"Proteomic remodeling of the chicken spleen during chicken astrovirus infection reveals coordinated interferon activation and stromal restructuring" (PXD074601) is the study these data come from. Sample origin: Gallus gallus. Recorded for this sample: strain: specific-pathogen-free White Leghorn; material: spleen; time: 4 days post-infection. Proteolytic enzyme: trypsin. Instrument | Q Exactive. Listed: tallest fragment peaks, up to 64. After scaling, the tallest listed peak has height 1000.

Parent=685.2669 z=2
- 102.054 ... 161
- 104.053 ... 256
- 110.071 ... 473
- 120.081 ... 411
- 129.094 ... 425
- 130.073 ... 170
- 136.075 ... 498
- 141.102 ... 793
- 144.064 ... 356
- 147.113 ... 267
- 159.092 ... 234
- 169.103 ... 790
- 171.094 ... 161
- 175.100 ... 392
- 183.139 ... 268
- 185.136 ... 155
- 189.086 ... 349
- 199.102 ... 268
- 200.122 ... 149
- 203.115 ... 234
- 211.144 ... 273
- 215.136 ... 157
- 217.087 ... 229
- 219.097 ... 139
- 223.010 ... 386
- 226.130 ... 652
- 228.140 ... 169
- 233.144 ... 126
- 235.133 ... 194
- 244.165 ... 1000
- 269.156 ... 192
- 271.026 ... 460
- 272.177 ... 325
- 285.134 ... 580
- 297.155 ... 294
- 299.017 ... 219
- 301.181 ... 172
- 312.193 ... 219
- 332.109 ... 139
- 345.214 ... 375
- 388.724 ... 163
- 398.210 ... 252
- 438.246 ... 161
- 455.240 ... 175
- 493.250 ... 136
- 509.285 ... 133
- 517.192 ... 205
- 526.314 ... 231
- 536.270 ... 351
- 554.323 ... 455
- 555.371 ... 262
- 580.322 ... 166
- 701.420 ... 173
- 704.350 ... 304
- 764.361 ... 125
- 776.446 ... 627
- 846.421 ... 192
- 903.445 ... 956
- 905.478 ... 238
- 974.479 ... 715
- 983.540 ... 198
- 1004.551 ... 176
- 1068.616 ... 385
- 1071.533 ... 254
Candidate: C[Methylthio]C[Methylthio]PAGAAC[Methylthio]PITPK
How sure: confident
Alternative assignments: none
Modified residues: methylthio (MMTS) blocking on C1, methylthio (MMTS) blocking on C2 and methylthio (MMTS) blocking on C8
Elemental formula: C54H92N14O15S6
Calculated mass: 1368.5191 Da
Matched intensity: 25%
Bonds covered: 8 of 12
Taxon: Gallus gallus
Neutral mass: 1368.519 Da
Peaks accounted for: 147.11 = y1+ | 244.17 = y2+ | 345.21 = y3+ | 704.35 = y6+ | 846.42 = y8+ | 903.45 = y9+ | 974.48 = y10+ | 1071.53 = y11+ | 536.27 = y11++ | 297.16 = int(PAGA) | 312.19 = int(PIT) | 517.19 = int(PAGAAC[Methylthio])
Likely interfering peptide: DTSEDMEELVEPVAAHGPK, charge 3, m/z 685.32; its peaks: 438.25 = y4+ | 509.29 = y5+ | 580.32 = y6+ | 776.45 = y8+ | 905.48 = y9+ | 1004.55 = y10+